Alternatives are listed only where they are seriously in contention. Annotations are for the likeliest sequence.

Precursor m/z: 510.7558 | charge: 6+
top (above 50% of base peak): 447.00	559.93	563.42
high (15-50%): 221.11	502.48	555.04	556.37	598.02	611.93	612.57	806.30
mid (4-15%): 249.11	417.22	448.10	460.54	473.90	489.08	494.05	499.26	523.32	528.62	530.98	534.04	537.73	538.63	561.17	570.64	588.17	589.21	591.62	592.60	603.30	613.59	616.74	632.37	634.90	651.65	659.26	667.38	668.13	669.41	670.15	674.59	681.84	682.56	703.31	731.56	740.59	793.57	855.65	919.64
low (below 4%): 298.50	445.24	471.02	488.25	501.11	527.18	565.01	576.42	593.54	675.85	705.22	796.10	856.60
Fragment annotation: 682.56 y5+ | 447.00 y7++ +PL | 555.04 y9++ +SE | 611.93 y10++ +N | 249.11 b2+ +TF | 740.59 b14++ | 806.30 b15++ +M | 855.65 b16++ +V | 731.56 b14-H2O++ | 221.11 a2+
Sequences that fit:
1. TFGDGVIHESHIDAMVQNSEPLHELKR (probable, 90%)
Formula: C132H207N39O43S
Monoisotopic mass: 3058.4931 Da
Share of listed intensity explained: 33%
Bonds covered: 8 of 26
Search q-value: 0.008

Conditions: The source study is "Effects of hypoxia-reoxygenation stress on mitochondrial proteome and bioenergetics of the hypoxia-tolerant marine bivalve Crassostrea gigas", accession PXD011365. Sample source (organism): Magallana gigas. Sample conditions: material: gill mitochondria. Proteolysis was carried out with trypsin. Tandem mass spectra were obtained by CID. Fragments were measured at unit resolution, so match them within 0.5 m/z.